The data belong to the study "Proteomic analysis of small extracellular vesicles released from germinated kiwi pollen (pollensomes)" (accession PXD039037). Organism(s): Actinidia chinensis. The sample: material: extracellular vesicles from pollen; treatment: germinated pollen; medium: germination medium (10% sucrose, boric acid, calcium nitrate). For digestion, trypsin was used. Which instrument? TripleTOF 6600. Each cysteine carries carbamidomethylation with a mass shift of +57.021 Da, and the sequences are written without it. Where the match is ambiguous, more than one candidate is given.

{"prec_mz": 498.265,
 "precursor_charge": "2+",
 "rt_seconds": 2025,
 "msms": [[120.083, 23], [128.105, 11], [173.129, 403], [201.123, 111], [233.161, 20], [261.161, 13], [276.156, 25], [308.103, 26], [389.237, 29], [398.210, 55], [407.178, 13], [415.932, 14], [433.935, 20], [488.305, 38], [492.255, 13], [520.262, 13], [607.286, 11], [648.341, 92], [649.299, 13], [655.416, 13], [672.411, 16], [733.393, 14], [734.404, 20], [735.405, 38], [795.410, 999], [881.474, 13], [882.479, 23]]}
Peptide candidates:
- SIFCVLEK 99%
Modified residues: only the fixed ones; Molecular formula: C45H74N10O13S; Calculated mass: 994.5158 Da; Backbone bonds with an ion: 5 of 7; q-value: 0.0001; Source protein: Co-chaperone protein p23 (CEY00_Acc31603, A0A2R6P5V9); Species: Actinidia chinensis
Fragment annotation:
120.083 imm F
173.129 a2
201.123 b2
261.161 int(IF)
276.156 y2
389.237 y3
398.210 y6^2
488.305 y4
520.262 int(IFCV)
607.286 b5
648.341 y5
795.410 y6